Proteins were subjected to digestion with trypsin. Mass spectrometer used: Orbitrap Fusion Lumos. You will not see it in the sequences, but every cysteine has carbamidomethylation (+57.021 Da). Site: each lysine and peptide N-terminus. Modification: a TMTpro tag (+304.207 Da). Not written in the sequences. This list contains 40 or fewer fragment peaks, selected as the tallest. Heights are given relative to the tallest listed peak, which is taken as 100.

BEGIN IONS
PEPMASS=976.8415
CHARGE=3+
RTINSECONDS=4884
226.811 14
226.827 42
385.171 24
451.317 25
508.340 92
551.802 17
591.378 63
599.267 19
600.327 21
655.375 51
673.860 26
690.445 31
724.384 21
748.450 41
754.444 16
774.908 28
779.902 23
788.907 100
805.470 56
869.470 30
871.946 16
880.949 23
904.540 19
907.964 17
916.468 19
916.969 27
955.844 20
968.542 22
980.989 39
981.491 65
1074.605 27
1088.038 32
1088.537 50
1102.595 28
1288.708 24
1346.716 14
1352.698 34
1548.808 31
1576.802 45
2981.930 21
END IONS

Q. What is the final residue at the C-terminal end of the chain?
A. K, that is, lysine.

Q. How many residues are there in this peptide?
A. It contains 20 residues.

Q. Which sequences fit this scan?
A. FRPSYFPFTEPSAEVDVM(ox)GK (confident, 99%)

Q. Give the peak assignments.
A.
m/z 451.317: y1
m/z 508.340: y2
m/z 655.375: y3
m/z 754.444: y4
m/z 869.470: y5
m/z 968.542: y6
m/z 1352.698: y10
m/z 1102.595: b6
m/z 551.802: b6^2
m/z 600.327: b7^2
m/z 1346.716: b8
m/z 673.860: b8^2
m/z 724.384: b9^2
m/z 1576.802: b10
m/z 788.907: b10^2
m/z 880.949: b12^2
m/z 916.468: b13^2
m/z 980.989: b14^2
m/z 1088.038: b16^2
m/z 591.378: y3-CH4SO
m/z 690.445: y4-CH4SO
m/z 805.470: y5-CH4SO
m/z 904.540: y6-CH4SO
m/z 1288.708: y10-CH4SO
m/z 779.902: b10-H2O^2
m/z 871.946: b12-H2O^2
m/z 907.964: b13-NH3^2
m/z 1074.605: a6
m/z 1548.808: a10
m/z 385.171: internal EPSA
m/z 599.267: internal PSAEVD
m/z 916.969: b13^2 M+1
m/z 981.491: b14^2 M+1
m/z 1088.537: b16^2 M+1

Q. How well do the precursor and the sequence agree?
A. The calculated m/z comes out at 976.8414, for an error of +0.1 ppm.